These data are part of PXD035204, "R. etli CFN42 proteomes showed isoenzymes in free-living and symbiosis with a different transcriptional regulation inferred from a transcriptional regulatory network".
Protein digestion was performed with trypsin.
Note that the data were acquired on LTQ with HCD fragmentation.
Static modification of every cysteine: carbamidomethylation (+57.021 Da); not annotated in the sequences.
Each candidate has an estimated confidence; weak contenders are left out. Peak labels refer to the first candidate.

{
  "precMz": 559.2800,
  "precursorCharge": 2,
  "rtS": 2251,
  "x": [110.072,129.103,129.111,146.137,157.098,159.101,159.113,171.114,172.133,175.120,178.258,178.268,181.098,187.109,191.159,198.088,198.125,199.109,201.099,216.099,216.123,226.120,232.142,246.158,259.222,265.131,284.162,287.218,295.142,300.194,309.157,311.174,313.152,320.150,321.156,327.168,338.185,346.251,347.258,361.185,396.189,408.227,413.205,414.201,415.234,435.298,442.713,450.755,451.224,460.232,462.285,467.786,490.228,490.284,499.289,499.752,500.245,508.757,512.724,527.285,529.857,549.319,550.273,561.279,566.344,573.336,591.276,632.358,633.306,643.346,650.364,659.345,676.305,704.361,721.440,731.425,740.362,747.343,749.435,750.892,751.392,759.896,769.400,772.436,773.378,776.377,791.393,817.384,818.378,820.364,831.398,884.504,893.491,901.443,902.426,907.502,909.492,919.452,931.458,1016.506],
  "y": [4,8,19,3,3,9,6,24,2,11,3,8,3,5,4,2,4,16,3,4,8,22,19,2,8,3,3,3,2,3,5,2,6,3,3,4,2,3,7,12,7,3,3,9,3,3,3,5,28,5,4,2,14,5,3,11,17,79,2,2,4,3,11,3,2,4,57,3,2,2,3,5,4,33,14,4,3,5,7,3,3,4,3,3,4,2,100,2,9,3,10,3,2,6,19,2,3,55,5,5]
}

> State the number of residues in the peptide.
10 residues long.

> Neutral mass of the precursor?
1116.545 Da, the result of (m/z minus 1.00728) times 2.

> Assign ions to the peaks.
[(791.393, "y7"), (508.757, "y9(2+)"), (591.276, "y5"), (919.452, "y8"), (704.361, "y6"), (451.224, "y8-H2O(2+)"), (171.114, "a2"), (226.120, "PQ internal"), (902.426, "y8-NH3"), (232.142, "y2"), (500.245, "y9-NH3(2+)"), (199.109, "b2"), (490.228, "y4"), (361.185, "y3"), (550.273, "precursor-H2O(2+)"), (499.752, "y9-H2O(2+)"), (175.120, "y1"), (414.201, "b4"), (396.189, "b4-H2O"), (313.152, "PQS internal"), (901.443, "y8-H2O"), (1016.506, "y9"), (309.157, "b3-H2O"), (460.232, "y8(2+)"), (327.168, "b3"), (198.125, "PQ-CO internal"), (773.378, "y7-H2O"), (216.099, "QS internal"), (499.289, "a5"), (181.098, "b2-H2O"), (198.088, "QS-H2O internal"), (295.142, "PQS-H2O internal"), (527.285, "b5")]

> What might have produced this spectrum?
TPQSITEEGR, probability 99%
Further peaks fit a co-eluting peptide: SVLAADQGNSR/2 at m/z 559.29, with b2 187.109, b3 300.194, y5 561.279, y6 676.305, y7 747.343, y8 818.378, y9 931.458